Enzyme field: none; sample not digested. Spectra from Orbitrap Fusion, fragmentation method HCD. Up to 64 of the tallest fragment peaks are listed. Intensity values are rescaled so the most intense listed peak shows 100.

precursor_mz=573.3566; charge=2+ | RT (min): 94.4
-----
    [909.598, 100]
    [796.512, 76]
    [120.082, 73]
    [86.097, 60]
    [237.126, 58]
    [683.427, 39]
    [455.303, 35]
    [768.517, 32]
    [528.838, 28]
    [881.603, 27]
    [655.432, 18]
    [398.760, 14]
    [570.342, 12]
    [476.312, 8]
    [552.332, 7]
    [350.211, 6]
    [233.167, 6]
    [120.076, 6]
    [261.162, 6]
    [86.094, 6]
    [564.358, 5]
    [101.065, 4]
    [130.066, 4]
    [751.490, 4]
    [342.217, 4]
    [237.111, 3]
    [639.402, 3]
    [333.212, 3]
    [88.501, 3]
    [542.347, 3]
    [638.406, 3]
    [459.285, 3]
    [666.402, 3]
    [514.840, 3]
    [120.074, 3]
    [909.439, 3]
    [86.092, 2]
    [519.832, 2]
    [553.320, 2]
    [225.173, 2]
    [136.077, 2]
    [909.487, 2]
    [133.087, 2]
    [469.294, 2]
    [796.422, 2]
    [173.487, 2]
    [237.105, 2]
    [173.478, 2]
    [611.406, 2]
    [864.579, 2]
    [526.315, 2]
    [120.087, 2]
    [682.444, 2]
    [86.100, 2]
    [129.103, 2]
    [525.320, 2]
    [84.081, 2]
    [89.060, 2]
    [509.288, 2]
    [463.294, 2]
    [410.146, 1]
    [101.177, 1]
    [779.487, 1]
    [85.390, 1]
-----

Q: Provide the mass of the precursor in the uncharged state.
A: Applying (m/z − 1.00728) × 2 yields 1144.699 Da.

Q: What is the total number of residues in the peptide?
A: Length: 11 residues.

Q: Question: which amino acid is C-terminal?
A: Alanine (A)

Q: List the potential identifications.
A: RLAGATLLIFA (near certain, 99%)

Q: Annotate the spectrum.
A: 86.10: imm L/I, 120.08: imm F, 233.17: internal IF-CO, 237.13: y2, 261.16: internal IF, 333.21: b7-H2O(2+), 342.22: b7(2+), 350.21: y3, 398.76: b8(2+), 455.30: b9(2+), 463.29: y4, 469.29: b5, 519.83: b10-H2O(2+), 528.84: b10(2+), 542.35: a6, 552.33: b6-H2O, 553.32: b6-NH3, 564.36: precursor-H2O(2+), 570.34: b6, 655.43: a7, 666.40: b7-NH3, 683.43: b7, 768.52: a8, 779.49: b8-NH3, 796.51: b8, 881.60: a9, 909.60: b9